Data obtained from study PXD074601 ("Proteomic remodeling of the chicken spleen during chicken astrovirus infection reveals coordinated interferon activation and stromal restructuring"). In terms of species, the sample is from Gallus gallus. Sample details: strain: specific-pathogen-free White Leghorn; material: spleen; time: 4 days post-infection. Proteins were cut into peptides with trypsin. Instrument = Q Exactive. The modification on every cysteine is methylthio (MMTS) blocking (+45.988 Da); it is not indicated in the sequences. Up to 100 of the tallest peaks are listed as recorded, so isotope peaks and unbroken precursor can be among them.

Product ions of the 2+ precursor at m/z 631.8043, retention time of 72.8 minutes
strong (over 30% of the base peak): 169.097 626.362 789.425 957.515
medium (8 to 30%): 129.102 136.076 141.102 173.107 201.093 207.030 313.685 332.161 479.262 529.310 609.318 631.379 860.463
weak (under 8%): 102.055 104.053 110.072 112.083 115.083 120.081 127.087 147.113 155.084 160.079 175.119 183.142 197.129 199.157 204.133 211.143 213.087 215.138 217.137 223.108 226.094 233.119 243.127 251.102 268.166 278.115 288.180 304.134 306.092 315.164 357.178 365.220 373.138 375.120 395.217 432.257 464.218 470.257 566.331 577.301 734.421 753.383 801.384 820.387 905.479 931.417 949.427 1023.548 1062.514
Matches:
1) AELENELMEGK (0.90)
Elemental formula: C52H87N13O21S
Mass error: +6.4 ppm
Intensity explained: 9%
Backbone bonds with an ion: 7 of 10
Observed mass: 1261.594 Da
Order not shown by the fragments: A1-E2, N5-E6, M8-E9
Fragment annotation: 102.055 [Imm-E]; 104.053 [Imm-M]; 129.102 [y1-H2O+]; 147.113 [y1+]; 204.133 [y2+]; 315.164 [y3-H2O+]; 464.218 [y4+]; 577.301 [y5+]; 820.387 [y7+]; 931.417 [y8-H2O+]; 949.427 [y8+]; 1062.514 [y9+]